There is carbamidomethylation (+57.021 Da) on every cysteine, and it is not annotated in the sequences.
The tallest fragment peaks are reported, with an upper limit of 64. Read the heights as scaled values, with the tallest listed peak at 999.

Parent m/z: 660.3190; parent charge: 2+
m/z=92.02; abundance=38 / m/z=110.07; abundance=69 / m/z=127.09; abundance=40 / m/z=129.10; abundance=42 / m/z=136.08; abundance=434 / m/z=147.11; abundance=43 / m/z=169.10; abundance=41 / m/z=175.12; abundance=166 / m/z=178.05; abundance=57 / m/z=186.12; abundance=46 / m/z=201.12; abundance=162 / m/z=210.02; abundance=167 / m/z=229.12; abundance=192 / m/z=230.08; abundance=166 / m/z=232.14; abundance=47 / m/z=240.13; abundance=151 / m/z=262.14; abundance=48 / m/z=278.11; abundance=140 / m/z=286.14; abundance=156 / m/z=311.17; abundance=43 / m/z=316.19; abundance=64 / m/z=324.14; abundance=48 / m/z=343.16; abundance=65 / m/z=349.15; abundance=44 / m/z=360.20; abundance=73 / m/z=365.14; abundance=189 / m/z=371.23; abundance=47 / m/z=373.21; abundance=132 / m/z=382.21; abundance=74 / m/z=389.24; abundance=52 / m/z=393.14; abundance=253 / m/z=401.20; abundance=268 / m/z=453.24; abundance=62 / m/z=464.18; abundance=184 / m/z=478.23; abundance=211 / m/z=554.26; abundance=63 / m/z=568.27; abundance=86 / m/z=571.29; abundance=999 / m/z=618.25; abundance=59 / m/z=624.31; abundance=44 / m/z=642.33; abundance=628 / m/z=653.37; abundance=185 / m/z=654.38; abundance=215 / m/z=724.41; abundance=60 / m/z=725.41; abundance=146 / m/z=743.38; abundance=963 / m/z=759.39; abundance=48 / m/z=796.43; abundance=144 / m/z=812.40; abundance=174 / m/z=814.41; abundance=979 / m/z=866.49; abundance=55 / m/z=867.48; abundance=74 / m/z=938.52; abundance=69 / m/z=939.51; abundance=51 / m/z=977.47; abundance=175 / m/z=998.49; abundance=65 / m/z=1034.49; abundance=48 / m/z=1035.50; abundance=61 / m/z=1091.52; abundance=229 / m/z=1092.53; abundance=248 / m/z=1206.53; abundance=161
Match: IDGGYATAPNGAGR (99%)
PTMs: none
Molecular formula: C55H86N18O20
Matched intensity: 65%
Bond coverage: 11 of 13
Species: Amycolatopsis mediterranei
Order not fixed by the main ion series: P9-N10, G11-A12
Interpreted peaks: imm Y = 136.08, AP internal = 169.10, y1 = 175.12, a2 = 201.12, b2 = 229.12, DGG internal = 230.08, y2 = 232.14, GGY internal = 278.11, b3 = 286.14, b4 = 343.16, GGYA internal = 349.15, y4 = 360.20, DGGY internal = 393.14, y6-NH3 = 554.26, y6 = 571.29, y7 = 642.33, y8 = 743.38, y9 = 814.41, y10 = 977.47, y11 = 1034.49, y11 13C = 1035.50, y12 = 1091.52, y12 13C = 1092.53, y13 = 1206.53

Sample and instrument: Sample organism: Amycolatopsis mediterranei S699. Sample details: material: cells. Protein digestion was performed with trypsin. What were the spectra measured on? Q Exactive.